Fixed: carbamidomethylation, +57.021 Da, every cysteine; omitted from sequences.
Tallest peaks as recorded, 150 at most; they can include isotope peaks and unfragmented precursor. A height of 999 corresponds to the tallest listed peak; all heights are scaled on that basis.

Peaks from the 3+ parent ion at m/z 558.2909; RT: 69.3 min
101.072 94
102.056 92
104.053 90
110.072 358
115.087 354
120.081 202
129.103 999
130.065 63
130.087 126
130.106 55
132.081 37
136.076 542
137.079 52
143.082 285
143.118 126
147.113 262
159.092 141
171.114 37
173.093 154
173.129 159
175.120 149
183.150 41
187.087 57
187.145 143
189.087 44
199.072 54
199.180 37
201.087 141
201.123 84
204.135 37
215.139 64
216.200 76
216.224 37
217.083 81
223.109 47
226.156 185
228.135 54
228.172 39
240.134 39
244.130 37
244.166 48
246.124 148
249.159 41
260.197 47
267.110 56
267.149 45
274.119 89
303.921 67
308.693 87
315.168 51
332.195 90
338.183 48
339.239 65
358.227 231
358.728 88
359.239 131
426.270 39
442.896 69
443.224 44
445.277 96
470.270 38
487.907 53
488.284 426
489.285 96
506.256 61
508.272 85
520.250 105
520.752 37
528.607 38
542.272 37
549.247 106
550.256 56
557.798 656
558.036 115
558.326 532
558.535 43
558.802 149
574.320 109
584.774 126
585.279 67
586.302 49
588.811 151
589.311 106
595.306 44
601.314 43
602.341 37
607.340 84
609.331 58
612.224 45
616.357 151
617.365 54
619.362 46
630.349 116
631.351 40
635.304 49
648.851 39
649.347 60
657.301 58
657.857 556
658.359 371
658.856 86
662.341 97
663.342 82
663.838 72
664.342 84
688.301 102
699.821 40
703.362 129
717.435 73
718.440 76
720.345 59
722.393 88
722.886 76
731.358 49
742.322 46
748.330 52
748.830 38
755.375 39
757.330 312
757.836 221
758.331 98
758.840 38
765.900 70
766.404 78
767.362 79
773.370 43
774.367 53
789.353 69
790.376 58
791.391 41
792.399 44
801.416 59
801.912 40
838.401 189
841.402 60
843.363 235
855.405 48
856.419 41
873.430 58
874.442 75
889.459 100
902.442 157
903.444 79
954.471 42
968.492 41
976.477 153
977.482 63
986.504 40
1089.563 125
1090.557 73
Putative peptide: AATDPKLSWEELGQK 0.99
Mods: none
Calculated monoisotopic mass: 1671.8468 Da
Intensity explained: 30%
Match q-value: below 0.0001
Peak assignments: 101.072 imm Q, 102.056 imm E, 115.087 a2, 129.103 y1-18, 130.087 y1-17, 130.106 y1-18 iso1, 143.082 b2, 147.113 y1, 159.092 imm W, 244.130 b3, 315.168 y3-17, 332.195 y3, 339.239 internal PKL, 426.270 internal PKLS, 445.277 y4, 574.320 y5, 609.331 y10^2+, 648.851 y11-18^2+, 649.347 y11-17^2+, 657.857 y11^2+, 658.359 y11^2+ iso1, 658.856 y11^2+ iso2, 662.341 b12-18^2+, 703.362 y6, 755.375 b14-17^2+, 765.900 y13^2+, 766.404 b8-18, 792.399 y14-18^2+, 801.416 y14^2+, 801.912 y14^2+ iso1, 976.477 y8, 977.482 y8 iso1, 1089.563 y9, 1090.557 y9 iso1

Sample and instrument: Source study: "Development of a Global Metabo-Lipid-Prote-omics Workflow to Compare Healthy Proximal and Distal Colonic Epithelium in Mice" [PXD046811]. Taxon: Mus musculus. Recorded for this sample: genotype: wild type; health: healthy. Digestion was done with trypsin. Mass spectrometer: Q Exactive HF-X. Fragmentation method: HCD.